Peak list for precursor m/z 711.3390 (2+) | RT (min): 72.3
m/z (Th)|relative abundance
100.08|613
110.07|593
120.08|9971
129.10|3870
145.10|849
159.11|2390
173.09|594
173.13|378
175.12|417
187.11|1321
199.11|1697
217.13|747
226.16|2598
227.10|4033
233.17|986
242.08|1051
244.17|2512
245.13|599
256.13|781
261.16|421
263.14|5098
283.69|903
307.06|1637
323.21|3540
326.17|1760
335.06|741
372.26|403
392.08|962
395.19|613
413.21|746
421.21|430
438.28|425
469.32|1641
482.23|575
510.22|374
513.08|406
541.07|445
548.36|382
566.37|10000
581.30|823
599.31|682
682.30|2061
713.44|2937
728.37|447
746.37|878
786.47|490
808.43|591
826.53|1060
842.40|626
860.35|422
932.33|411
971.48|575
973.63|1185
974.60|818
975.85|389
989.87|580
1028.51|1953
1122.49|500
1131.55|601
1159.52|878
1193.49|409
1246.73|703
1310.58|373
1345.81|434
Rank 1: SVIELEHYGMPF
Confidence: 0.60
Ions assigned: Imm-H at 110.07; Imm-F at 120.08; a(2) at 159.11; b(2) at 187.11; y(2)-H2O at 245.13; y(2) at 263.14; b(7) at 808.43; b(8) at 971.48; b(9) at 1028.51; y(9) at 1122.49

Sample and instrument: Sample: Saccharomyces cerevisiae. The sample: material: mitochondria; method: Orbitrap Exploris 480, DDA positive mode. Digest: trypsin.